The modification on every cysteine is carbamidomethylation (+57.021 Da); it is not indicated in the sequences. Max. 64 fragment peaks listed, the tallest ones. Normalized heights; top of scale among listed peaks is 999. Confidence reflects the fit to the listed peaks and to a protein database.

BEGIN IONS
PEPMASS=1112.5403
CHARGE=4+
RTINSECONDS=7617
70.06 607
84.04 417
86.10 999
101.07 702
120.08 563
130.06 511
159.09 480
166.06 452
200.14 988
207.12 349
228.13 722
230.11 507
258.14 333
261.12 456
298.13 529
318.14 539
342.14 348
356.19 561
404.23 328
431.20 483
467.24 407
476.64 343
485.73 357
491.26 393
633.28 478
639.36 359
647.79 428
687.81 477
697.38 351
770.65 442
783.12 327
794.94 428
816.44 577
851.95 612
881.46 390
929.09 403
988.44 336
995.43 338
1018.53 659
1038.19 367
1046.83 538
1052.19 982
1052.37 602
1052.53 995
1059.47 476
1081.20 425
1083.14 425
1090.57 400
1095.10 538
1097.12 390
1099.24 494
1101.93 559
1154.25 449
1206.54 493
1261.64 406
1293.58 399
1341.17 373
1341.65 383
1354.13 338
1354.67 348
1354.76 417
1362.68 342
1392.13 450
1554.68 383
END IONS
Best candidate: unassigned

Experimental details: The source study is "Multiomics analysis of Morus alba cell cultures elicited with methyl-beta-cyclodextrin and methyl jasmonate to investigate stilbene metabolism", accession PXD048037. This sample is of Morus alba origin. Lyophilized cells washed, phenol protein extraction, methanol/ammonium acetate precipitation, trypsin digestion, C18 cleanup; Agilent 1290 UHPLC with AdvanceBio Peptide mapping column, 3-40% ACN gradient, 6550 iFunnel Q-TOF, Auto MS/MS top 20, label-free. Conditions of this sample: material: suspension culture cells; extract: total protein, phenol extraction, tryptic digest. Digest: trypsin. Recorded with CID fragmentation (instrument: 6550 iFunnel Q-TOF LC/MS).